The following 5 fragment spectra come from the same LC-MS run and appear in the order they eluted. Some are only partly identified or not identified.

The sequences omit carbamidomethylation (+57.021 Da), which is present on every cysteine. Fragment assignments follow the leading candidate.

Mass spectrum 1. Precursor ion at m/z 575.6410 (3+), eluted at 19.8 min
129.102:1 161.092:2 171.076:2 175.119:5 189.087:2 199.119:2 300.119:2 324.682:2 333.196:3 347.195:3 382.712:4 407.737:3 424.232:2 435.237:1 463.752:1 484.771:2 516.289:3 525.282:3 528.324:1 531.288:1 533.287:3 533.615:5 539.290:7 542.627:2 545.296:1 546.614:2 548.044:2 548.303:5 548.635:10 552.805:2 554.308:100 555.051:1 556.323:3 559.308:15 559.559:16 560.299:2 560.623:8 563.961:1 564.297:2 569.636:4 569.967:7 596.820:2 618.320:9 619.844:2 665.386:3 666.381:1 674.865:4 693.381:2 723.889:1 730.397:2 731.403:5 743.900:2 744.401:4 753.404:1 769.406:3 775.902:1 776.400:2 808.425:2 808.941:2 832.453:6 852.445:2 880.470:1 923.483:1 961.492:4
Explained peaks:
175.119,y1
347.195,b6 2+
382.712,b7 2+
407.737,y8 2+
516.289,y5
528.324,a5
539.290,b5-NH3
554.308,parent-CH4SO 3+
556.323,b5
569.636,parent-H2O 3+
569.967,parent-NH3 3+
665.386,a6
693.381,b6
775.902,b15 2+
776.400,b15 2+ isotope
961.492,b10-CH4SO
Candidate sequences:
#1 QR(+28.03)GVSHAM(+15.99)GGR(+28.03)GGINR (confidence 35%)

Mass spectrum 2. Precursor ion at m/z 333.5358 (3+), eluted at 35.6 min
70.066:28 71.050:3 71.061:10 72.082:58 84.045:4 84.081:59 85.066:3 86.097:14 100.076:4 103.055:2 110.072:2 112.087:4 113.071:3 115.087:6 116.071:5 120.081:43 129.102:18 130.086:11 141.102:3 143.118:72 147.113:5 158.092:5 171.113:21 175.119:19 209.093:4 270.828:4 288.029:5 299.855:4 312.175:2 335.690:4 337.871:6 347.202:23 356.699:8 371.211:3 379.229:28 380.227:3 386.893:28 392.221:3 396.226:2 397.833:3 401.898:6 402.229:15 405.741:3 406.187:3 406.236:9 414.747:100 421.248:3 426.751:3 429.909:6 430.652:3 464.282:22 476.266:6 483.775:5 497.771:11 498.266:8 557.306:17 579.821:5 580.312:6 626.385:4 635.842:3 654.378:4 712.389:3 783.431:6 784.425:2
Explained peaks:
70.066,imm P
72.082,imm V
86.097,imm L/I
112.087,imm R-NH3
143.118,a2
158.092,y1-NH3
171.113,b2
175.119,y1
379.229,y6 2+
406.236,y7-NH3 2+
414.747,y7 2+
464.282,y8 2+
476.266,y4
626.385,a6
654.378,b6
Candidate sequences:
#1 AVAPR(+28.03)MGLR (confidence 85%)

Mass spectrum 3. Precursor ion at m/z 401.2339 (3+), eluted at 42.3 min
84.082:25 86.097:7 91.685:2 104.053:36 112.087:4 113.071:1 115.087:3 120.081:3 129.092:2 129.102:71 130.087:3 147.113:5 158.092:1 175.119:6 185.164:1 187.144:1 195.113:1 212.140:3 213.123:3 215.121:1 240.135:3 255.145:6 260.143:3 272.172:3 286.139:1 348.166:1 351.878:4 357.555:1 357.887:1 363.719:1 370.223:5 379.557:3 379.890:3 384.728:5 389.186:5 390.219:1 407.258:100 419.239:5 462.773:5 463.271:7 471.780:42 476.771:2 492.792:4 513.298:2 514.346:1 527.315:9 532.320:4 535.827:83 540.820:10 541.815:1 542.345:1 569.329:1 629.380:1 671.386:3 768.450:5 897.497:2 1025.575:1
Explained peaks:
84.082,imm K-NH3
86.097,imm L/I
104.053,imm M
112.087,imm R-NH3
120.081,imm F
158.092,y1-NH3
175.119,y1
255.145,y2-NH3
260.143,b2
272.172,y2
357.555,y8 3+
389.186,b3
407.258,y6 2+
419.239,y3
462.773,y7-H2O 2+
463.271,y7-NH3 2+
471.780,y7 2+
527.315,y8-NH3 2+
532.320,y4
535.827,y8 2+
542.345,internal PR(+28.03)IF
Candidate sequences:
#1 MKEPR(+28.03)IFPR (confidence 85%)

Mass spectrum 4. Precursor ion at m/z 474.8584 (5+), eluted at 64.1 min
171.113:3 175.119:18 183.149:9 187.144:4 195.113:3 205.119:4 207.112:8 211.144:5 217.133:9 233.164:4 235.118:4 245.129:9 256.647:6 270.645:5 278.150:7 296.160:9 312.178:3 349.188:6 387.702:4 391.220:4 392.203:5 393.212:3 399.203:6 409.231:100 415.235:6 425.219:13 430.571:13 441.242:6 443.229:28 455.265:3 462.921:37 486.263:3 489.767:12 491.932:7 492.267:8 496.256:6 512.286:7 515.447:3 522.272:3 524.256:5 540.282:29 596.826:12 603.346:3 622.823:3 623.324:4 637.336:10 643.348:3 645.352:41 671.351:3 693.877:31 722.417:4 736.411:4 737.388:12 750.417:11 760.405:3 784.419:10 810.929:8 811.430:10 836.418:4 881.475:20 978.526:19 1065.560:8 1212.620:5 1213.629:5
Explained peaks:
175.119,y1
183.149,internal PL-CO
195.113,internal PP
205.119,y3 2+
211.144,internal PL
217.133,a2
235.118,internal PH
245.129,b2
278.150,internal PPT-H2O
296.160,internal PPT
312.178,y2
387.702,y6 2+
391.220,y3-H2O
392.203,y3-NH3
393.212,internal PPTP
409.231,y3
415.235,a4
425.219,b4-H2O
430.571,y10 3+
443.229,b4
455.265,internal PPLF
462.921,y11 3+
491.932,y12 3+
492.267,y12 3+ isotope
512.286,a5
522.272,b5-H2O
524.256,y4
540.282,b5
596.826,y9 2+
603.346,internal PPTPPL
637.336,b6
643.348,y16 3+
645.352,y10 2+
693.877,y11 2+
737.388,y12 2+
750.417,b7
784.419,internal PR(+28.03)HHLD
810.929,y13 2+
811.430,y13 2+ isotope
Candidate sequences:
#1 FPPTPPLFSPPPR(+28.03)HHLDPHR (confidence 85%)

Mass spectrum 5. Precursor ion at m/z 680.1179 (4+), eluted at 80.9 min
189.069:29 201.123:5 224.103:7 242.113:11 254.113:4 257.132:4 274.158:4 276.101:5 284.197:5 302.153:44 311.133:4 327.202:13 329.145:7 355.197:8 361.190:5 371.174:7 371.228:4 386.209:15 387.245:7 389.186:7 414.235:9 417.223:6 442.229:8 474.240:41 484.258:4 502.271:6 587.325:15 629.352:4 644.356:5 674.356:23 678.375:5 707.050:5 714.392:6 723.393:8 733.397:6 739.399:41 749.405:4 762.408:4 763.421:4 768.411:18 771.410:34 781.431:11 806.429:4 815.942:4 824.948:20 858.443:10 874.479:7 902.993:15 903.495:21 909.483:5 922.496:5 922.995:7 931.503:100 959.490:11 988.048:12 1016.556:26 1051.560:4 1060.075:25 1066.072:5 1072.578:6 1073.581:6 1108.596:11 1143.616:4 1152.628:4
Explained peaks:
189.069,b2
201.123,internal LS
224.103,internal PSG-H2O
242.113,internal PSG
274.158,a3
284.197,internal GLL
302.153,b3
327.202,internal IGGV
329.145,internal SPSG
355.197,internal PSGI
371.228,internal GLLS
386.209,y8 2+
417.223,y4
474.240,y5
484.258,b5-H2O
502.271,b5
587.325,y6
674.356,y7
707.050,y22 3+
739.399,y23 3+
768.411,y24 3+
771.410,y8
781.431,y15 2+
815.942,y16-H2O 2+
824.948,y16 2+
858.443,y9
874.479,y17 2+
902.993,y18 2+
903.495,y18 2+ isotope
922.496,y19-H2O 2+
922.995,y19-NH3 2+
931.503,y19 2+
959.490,y10
988.048,y20 2+
1016.556,y21 2+
1051.560,b12-H2O
1060.075,y22 2+
1066.072,b22 2+
1072.578,y11
1073.581,y11 isotope
1108.596,y23 2+
1143.616,y12
Candidate sequences:
#1 MGLLSPSGIGGVSPR(+28.03)HALTSPSLGGQGR (confidence 85%)

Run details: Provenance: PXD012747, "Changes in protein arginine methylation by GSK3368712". Organism of origin: Homo sapiens. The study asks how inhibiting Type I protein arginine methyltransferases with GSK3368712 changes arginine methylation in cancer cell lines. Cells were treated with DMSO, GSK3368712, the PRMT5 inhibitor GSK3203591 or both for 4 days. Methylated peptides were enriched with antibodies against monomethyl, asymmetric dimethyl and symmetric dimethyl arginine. For digestion, trypsin was used. Fragmentation method: HCD.